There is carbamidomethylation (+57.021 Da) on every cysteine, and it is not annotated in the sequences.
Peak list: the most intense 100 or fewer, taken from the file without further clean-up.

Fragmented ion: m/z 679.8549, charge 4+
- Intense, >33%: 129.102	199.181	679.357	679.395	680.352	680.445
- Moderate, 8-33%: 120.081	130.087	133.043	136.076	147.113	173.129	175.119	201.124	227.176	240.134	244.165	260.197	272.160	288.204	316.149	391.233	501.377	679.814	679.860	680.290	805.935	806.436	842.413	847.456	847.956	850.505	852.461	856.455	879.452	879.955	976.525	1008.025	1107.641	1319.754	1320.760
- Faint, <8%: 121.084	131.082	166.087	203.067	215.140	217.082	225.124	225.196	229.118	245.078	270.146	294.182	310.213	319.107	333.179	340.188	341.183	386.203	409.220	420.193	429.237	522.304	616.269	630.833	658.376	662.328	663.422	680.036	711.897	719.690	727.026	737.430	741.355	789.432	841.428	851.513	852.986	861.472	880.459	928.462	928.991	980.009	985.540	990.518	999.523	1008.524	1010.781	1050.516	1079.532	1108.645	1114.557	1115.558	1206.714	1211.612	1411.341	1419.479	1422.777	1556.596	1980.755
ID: LLSDLCGTVM[Oxidation]STTDVEKSFDKLLK
Chance of being right: 0.99
Modified residues: oxidation on M10
Mass error: +7.1 ppm
Matched intensity: 35%
Organism: Homo sapiens
Order taken from the database: S3-D4, L5-C6, G7-T8, S11-T12, T13-D14, E16-K17, S18-D20, K21-L22
Peak labels: 120.081 -> F immonium, 121.084 -> F immonium 13C, 129.102 -> y1-H2O, 130.087 -> y1-NH3, 133.043 -> C(cam) immonium, 147.113 -> y1, 199.181 -> a2, 227.176 -> b2, 260.197 -> y2, 316.149 -> int LSD, 319.107 -> int CGT, 429.237 -> b4, 501.377 -> y4, 711.897 -> y12^2, 741.355 -> b7-H2O, 805.935 -> y14^2, 806.436 -> y14^2 13C, 842.413 -> b8-H2O, 847.456 -> y15-CH4SO^2, 847.956 -> y15-CH4SO^2 13C, 850.505 -> y7, 851.513 -> y7 13C, 879.452 -> y15^2, 879.955 -> y15^2 13C, 880.459 -> y15^2 13C2, 928.991 -> y16^2, 1008.025 -> y18^2, 1008.524 -> y18^2 13C, 1079.532 -> y19-NH3^2, 1107.641 -> y9, 1108.645 -> y9 13C, 1206.714 -> y10, 1422.777 -> y12

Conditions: The sample was taken from Homo sapiens. The sample: clinical group: histologically normal; time: adult; material: natural killer cells; extract: basic reversed-phase peptide fractionation; method: basic reversed-phase fractionation, LTQ Orbitrap Elite; fraction: 13. Proteolysis: trypsin. MS2 fragmentation method: HCD.